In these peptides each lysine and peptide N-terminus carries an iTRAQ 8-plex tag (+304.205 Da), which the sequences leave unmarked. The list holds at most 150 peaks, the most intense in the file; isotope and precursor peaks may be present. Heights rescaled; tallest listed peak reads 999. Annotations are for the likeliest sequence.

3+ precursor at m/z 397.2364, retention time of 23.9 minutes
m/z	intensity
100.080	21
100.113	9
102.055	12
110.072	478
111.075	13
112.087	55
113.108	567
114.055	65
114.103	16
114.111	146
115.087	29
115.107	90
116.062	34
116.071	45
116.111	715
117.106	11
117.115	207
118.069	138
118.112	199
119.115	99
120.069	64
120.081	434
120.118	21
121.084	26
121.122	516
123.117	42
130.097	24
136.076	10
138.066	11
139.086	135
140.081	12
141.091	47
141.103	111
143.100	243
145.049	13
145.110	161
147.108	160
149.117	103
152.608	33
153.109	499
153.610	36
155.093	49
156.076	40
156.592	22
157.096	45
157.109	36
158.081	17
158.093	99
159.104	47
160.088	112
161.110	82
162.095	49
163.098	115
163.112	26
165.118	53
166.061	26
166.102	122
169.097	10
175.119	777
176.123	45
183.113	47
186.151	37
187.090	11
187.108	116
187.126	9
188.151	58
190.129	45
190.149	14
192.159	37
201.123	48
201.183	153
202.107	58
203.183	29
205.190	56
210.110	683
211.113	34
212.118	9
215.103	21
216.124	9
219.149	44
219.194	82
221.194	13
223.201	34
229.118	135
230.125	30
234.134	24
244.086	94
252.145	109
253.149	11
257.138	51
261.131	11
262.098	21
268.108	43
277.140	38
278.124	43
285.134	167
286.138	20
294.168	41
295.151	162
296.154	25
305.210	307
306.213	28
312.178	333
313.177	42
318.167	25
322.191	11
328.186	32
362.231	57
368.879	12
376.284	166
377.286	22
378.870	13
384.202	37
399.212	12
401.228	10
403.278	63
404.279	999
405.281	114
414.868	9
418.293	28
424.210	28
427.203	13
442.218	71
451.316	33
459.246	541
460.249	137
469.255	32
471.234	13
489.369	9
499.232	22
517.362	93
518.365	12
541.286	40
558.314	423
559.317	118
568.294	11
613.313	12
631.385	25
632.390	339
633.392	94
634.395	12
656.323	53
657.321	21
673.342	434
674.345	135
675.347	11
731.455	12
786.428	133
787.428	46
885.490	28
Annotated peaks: imm. H = 110.072 | imm. H M+1 = 111.075 | imm. R-NH3 = 112.087 | tag reporter = 113.108 | tag reporter = 114.103 | tag reporter = 114.111 | tag reporter = 115.107 | tag reporter = 116.111 | tag reporter = 117.106 | tag reporter = 117.115 | tag reporter = 118.112 | tag reporter = 119.115 | tag reporter = 120.118 | tag reporter = 121.122 | y2^2 = 156.592 | y1-H2O = 157.109 | y1-NH3 = 158.093 | y1 = 175.119 | y1 M+1 = 176.123 | DV-CO internal = 187.108 | LD-CO internal = 201.123 | DV internal = 215.103 | LD internal = 229.118 | y3^2 = 230.125 | FH-CO internal = 257.138 | FH internal = 285.134 | FH internal M+1 = 286.138 | y2-H2O = 294.168 | y2-NH3 = 295.151 | y2-NH3 M+1 = 296.154 | whole tag = 305.210 | whole tag M+1 = 306.213 | y2 = 312.178 | LDV internal = 328.186 | a1 = 376.284 | a1 M+1 = 377.286 | VFH internal = 384.202 | b1 = 404.279 | b1 M+1 = 405.281 | y3-NH3 = 442.218 | y3 = 459.246 | y3 M+1 = 460.249 | a2 = 489.369 | DVFH internal = 499.232 | b2 = 517.362 | b2 M+1 = 518.365 | y4-NH3 = 541.286 | y4 = 558.314 | y4 M+1 = 559.317 | b3 = 632.390 | b3 M+1 = 633.392 | b3 M+2 = 634.395 | y5 = 673.342 | y5 M+1 = 674.345 | y5 M+2 = 675.347 | b4 = 731.455 | y6 = 786.428 | y6 M+1 = 787.428
Sequence: VLDVFHR
Posterior probability: 0.99
Modifications: only the fixed ones; Intensity explained: 63%; Neutral mass: 1188.687 Da; Order not fixed by the main ion series: none

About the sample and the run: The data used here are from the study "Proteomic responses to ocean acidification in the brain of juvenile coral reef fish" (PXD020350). This sample is of Acanthochromis polyacanthus origin. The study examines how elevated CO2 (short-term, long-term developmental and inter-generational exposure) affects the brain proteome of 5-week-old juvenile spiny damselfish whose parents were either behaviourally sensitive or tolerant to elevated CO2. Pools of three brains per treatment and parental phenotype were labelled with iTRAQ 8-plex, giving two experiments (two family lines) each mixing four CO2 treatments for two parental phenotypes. Digest: trypsin. Acquisition instrument: Q Exactive HF.